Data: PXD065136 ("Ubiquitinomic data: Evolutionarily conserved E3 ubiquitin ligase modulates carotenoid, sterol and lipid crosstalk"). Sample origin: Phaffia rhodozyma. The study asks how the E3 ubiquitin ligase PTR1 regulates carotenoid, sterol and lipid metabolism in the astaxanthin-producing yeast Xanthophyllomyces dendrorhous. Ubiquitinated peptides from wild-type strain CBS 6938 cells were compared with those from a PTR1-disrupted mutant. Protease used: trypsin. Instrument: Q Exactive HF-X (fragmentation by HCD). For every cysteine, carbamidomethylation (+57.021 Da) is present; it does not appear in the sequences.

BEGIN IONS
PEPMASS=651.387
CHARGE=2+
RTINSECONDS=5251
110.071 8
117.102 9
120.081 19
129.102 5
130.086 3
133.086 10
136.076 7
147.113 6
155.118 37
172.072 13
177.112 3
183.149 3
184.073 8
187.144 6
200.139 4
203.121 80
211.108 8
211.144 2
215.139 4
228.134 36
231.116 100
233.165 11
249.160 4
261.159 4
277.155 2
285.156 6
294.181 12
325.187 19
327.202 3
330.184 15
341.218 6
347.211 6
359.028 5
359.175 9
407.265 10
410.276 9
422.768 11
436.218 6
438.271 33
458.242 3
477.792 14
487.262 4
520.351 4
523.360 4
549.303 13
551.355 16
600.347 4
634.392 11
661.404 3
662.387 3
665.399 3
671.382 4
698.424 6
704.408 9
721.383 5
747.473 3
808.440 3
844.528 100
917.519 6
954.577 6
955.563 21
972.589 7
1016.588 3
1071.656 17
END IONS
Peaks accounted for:
  147.113 y1
  294.181 y2
  407.265 y3
  520.351 y4
  634.392 y5
  747.473 y6
  844.528 y7
  422.768 y7++
  972.589 y8
  1071.656 y9
  231.116 b2
  330.184 b3
  458.242 b4
  129.102 y1-H2O
  130.086 y1-NH3
  277.155 y2-NH3
  955.563 y8-NH3
  203.121 a2
  183.149 int PI-CO
  200.139 int VQ-CO
  211.144 int PI
  228.134 int VQ
  233.165 int IF-CO
  261.159 int IF
  325.187 int VQP
  341.218 int INI
  359.175 int MVQ
  438.271 int VQPI
  551.355 int PINII
  698.424 int PINIIF
  120.081 immonium F
Proposed sequence: VMVQPINIIFK
Match confidence: 99%
Runners-up: n/a
Elemental formula: C62H104N14O14S | Calculated monoisotopic mass: 1300.7577 Da | Cleavages seen: 9 of 10 | Stretches of unproven order: V1-M2